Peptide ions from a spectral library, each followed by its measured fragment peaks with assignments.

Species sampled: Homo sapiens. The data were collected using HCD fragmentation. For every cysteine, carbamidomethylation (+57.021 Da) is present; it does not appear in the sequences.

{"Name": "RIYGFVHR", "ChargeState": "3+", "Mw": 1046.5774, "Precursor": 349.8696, "mz_array": [110.07, 112.09, 115.09, 120.08, 136.08, 140.08, 155.09, 156.08, 156.59, 157.11, 158.09, 166.06, 175.12, 177.10, 183.15, 203.14, 206.13, 219.15, 220.11, 225.17, 235.12, 237.14, 242.20, 252.15, 253.17, 270.19, 277.14, 278.13, 279.66, 284.01, 294.17, 295.15, 308.17, 312.18, 394.22, 405.27, 411.25, 433.26, 445.26, 462.29, 473.25, 490.28, 541.29, 558.32, 592.33, 609.36, 615.34, 620.33, 637.35, 708.43, 736.42, 778.40], "intensity_array": [16, 5, 1, 97, 34, 2, 2, 4, 19, 11, 4, 2, 51, 4, 3, 1, 13, 4, 2, 7, 2, 6, 11, 5, 2, 29, 6, 3, 4, 2, 12, 8, 2, 97, 4, 6, 64, 14, 1, 17, 6, 100, 1, 11, 5, 50, 17, 2, 54, 9, 5, 3], "ann": ["imm H", "imm R-NH3", "", "imm F", "imm Y", "", "", "", "y2++", "y1-H2O", "y1-NH3", "", "y1", "", "", "", "y3++", "", "", "", "", "int. VH", "a2", "", "b2-NH3", "b2", "", "", "y4++", "", "y2-H2O", "y2-NH3", "y5++", "y2", "y3-NH3", "a3", "y3", "b3", "", "a4", "b4-NH3", "b4", "y4-NH3", "y4", "", "a5", "y5", "b5-NH3", "b5", "a6", "b6", "y6"]}
Reliability: 99%

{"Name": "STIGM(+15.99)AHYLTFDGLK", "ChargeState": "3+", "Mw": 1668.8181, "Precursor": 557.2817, "mz_array": [101.07, 102.06, 104.05, 110.07, 116.07, 116.98, 120.08, 129.10, 130.09, 136.08, 143.08, 143.12, 147.11, 157.13, 159.09, 161.09, 171.08, 171.11, 171.15, 173.09, 173.13, 175.12, 177.10, 178.05, 185.16, 187.14, 189.09, 191.12, 197.13, 201.12, 205.10, 207.11, 213.16, 215.14, 217.08, 226.12, 242.15, 244.17, 245.08, 284.16, 317.22, 443.05, 466.74, 485.27, 494.59, 503.72, 512.94, 545.82, 546.29, 547.29, 617.29, 652.84, 656.32, 673.83, 680.36, 684.84, 709.38, 730.37, 741.38, 746.40, 793.44, 823.33, 956.52, 1164.58], "intensity_array": [12, 16, 14, 24, 60, 26, 100, 82, 28, 28, 54, 5, 53, 18, 18, 66, 14, 9, 11, 5, 17, 20, 49, 11, 48, 26, 47, 6, 11, 11, 20, 10, 29, 13, 15, 6, 11, 14, 5, 11, 37, 11, 13, 6, 5, 14, 11, 10, 19, 25, 20, 41, 13, 27, 13, 98, 42, 62, 82, 44, 18, 5, 29, 5], "ann": ["", "", "imm M", "imm H", "", "", "imm F", "y1-H2O", "y1-NH3", "imm Y", "", "int. IG-CO", "y1", "", "", "a2", "b2-H2O", "int. IG", "", "", "", "", "", "", "", "int. TI-CO", "b2", "", "int. TI-H2O", "", "", "", "", "int. TI", "", "", "", "", "", "b3-H2O", "y3", "", "", "", "y13+++", "", "", "", "", "y9++", "", "y12-CH4SO++", "y11++", "", "y6", "y12++", "", "", "y13++", "", "y7", "", "y8", ""]}
Reliability: 99%

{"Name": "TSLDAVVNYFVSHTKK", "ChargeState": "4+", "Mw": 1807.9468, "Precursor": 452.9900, "mz_array": [120.08, 129.10, 130.09, 132.10, 136.08, 143.12, 144.10, 147.11, 155.12, 161.09, 173.13, 189.09, 189.12, 196.70, 201.12, 214.12, 247.17, 250.12, 259.04, 278.12, 283.14, 300.16, 331.23, 337.02, 350.21, 357.15, 363.85, 402.55, 403.17, 403.22, 417.19, 422.92, 423.75, 444.22, 446.10, 454.97, 470.22, 488.24, 505.28, 510.27, 551.29, 553.79, 562.30, 567.79, 569.30, 587.30, 600.35, 603.32, 611.84, 699.42, 748.25, 846.48, 960.15, 1199.00, 1205.96, 1488.77, 1722.43], "intensity_array": [4, 4, 3, 3, 9, 4, 2, 6, 3, 4, 3, 3, 7, 3, 17, 9, 3, 18, 8, 7, 5, 4, 3, 5, 9, 6, 5, 7, 7, 8, 5, 5, 26, 8, 5, 8, 28, 27, 38, 7, 8, 35, 100, 6, 23, 29, 16, 19, 63, 7, 6, 26, 5, 5, 5, 5, 5], "ann": ["imm F", "y1-H2O", "y1-NH3", "", "imm Y", "", "", "y1", "", "a2", "int. SL-CO", "b2", "", "", "int. SL", "int. VN", "", "int. NY-CO", "", "int. NY", "", "", "", "", "y6++", "", "", "", "", "", "", "", "y7++", "", "", "", "b5-H2O", "b5", "y8++", "", "", "y9-NH3++", "y9++", "", "b6-H2O", "b6", "y5", "y10-NH3++", "y10++", "y6", "", "y7", "", "", "", "", ""]}
Reliability: 90%